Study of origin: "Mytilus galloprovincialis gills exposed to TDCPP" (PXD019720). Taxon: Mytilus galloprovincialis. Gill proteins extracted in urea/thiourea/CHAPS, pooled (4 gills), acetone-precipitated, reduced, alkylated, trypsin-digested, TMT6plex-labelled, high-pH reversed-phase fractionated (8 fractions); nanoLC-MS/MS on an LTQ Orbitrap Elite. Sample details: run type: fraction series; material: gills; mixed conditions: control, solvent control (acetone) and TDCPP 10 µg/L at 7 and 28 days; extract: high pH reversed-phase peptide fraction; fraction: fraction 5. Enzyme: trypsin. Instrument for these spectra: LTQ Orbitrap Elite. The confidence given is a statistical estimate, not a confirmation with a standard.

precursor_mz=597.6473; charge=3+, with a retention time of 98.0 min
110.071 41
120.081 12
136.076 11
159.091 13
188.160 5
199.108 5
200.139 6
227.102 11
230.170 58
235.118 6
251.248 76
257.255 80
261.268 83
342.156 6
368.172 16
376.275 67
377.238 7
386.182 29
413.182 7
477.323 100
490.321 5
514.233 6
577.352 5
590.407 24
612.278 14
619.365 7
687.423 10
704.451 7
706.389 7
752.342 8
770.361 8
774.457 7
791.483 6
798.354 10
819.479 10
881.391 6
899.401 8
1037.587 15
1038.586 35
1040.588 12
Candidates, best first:
1) FTHPEWTTSNLTK[TMT6plex] - 99%
PTMs: a TMT 6/10/11-plex tag on K13 | Formula: C79[13C]4H124N19[15N]O24 | Theoretical neutral mass: 1789.9202 Da | Explained intensity: 55% | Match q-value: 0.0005 | Observed mass: 1789.920 Da | Order not shown by the fragments: F1-H3, P4-E5
What each peak is: 110.071 -> imm. H | 120.081 -> imm. F | 159.091 -> imm. W | 199.108 -> internal-PE-CO | 227.102 -> internal-PE | 230.170 -> cleaved tag | 235.118 -> internal-HP | 368.172 -> b3-H2O | 376.275 -> y1 | 386.182 -> b3 | 413.182 -> internal-PEW | 477.323 -> y2 | 590.407 -> y3 | 612.278 -> b5 | 687.423 -> y4-NH3 | 704.451 -> y4 | 770.361 -> a6 | 774.457 -> y5-NH3 | 791.483 -> y5 | 798.354 -> b6 | 881.391 -> b7-H2O | 899.401 -> b7